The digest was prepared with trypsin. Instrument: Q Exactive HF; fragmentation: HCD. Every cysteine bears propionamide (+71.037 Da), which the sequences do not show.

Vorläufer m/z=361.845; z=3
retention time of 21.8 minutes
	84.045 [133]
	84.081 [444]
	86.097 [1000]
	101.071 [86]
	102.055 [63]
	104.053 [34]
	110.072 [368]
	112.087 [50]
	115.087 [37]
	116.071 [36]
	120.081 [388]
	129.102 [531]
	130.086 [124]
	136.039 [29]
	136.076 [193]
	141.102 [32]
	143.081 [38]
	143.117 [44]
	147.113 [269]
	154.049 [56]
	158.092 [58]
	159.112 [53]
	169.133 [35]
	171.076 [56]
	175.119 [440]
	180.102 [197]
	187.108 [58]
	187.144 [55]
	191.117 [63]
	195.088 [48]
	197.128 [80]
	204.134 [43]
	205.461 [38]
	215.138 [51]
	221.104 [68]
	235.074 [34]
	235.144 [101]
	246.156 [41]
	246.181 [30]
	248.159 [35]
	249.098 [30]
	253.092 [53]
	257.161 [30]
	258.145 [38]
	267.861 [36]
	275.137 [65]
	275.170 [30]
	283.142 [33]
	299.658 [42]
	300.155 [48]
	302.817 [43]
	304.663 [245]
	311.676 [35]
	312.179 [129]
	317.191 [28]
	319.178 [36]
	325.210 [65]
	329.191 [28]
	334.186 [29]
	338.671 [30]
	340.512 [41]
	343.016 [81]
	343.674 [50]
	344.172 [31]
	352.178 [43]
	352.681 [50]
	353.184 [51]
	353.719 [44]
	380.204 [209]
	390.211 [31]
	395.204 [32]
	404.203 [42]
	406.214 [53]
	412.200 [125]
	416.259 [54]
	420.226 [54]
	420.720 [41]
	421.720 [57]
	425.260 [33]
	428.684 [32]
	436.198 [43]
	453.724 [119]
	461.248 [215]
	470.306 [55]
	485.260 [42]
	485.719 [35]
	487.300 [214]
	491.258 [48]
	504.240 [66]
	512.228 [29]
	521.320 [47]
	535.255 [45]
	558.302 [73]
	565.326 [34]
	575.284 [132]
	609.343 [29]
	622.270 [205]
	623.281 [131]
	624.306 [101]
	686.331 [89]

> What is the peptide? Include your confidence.
IM[Oxidation]HGGM[Oxidation]IHR, 0.99

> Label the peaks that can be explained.
175.119	y1 +R
312.179	y2 +H
425.260	y3 +I
686.331	y6 +GGM[Oxidation]
343.674	y6++
412.200	y7++ +H
275.137	y7+++
485.719	y8++ +M[Oxidation]
512.228	b5
158.092	y1-NH3
311.676	y6-CH4SO++
380.204	y7-CH4SO++
453.724	y8-CH4SO++
197.128	b2-CH4SO
334.186	b3-CH4SO
340.512	p-CH4SO+++
86.097	immonium L/I
104.053	immonium M
110.072	immonium H
112.087	immonium R-NH3